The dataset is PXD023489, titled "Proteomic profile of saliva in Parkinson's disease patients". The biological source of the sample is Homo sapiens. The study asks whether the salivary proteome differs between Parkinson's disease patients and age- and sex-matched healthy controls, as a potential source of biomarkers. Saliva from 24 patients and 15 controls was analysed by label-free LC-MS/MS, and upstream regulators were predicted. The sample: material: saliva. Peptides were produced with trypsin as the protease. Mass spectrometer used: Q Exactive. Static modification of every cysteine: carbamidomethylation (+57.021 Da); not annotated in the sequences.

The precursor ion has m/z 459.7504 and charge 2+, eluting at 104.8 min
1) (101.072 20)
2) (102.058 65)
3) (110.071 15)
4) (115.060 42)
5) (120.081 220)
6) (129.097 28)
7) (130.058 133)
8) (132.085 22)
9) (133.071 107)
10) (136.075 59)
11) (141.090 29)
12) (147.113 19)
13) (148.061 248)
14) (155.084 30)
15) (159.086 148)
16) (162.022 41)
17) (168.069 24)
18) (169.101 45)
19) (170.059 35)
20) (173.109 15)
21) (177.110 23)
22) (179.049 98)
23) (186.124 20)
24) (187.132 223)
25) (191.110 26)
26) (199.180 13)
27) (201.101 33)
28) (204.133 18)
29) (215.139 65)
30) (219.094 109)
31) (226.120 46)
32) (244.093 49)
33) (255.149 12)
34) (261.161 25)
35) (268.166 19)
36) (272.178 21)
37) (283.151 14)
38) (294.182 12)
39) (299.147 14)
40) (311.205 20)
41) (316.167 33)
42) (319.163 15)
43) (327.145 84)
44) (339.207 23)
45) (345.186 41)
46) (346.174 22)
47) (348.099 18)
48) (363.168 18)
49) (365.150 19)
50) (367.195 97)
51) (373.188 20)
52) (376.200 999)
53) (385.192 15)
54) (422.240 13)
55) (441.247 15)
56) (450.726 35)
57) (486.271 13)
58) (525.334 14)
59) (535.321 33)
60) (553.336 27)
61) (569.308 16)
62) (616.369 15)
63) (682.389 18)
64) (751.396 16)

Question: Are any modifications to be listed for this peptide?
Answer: Modifications to report: none.

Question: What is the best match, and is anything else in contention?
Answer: TLLGPAFAE
Estimated probability: 98%

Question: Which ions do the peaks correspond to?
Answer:
148.061  y1
219.094  y2
215.139  b2
553.336  b6
535.321  b6-H2O
682.389  b7-H2O
120.081  imm(F)

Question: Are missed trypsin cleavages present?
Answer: No missed sites.

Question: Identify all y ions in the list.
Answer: y1 and y2.